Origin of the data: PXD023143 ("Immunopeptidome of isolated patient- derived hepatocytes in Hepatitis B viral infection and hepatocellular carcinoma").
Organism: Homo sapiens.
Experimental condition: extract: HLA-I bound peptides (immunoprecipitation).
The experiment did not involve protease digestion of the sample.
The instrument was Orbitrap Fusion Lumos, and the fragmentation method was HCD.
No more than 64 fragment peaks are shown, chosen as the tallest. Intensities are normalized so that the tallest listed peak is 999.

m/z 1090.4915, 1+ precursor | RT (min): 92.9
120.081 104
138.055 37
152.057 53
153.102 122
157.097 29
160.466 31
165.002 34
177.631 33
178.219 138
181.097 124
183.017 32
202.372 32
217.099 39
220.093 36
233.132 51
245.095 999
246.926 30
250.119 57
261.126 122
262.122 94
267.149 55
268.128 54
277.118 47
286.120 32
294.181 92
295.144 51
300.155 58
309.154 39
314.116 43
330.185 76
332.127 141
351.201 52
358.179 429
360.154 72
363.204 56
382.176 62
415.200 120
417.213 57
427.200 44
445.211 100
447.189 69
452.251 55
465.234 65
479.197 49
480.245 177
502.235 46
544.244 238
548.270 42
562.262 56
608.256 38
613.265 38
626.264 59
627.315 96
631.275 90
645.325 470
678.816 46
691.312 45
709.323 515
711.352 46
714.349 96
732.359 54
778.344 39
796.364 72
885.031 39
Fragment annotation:
y6: 709.323
y6-CH4SO: 645.325
immonium F: 120.081
b7: 796.364
y4: 465.234
b3: 382.176
b5: 626.264
b5-CH4SO: 562.262
a2: 267.149
y7-CH4SO: 732.359
b2: 295.144
y2-H2O: 277.118
y6-H2O: 691.312
y5-CH4SO: 548.270
b5-H2O: 608.256
Hits:
1. FFSPM[Oxidation]LGEF: 0.99
Modified residues: oxidation on M5
Backbone bonds with an ion: 4 of 8
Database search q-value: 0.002
Observed mass: 1089.484 Da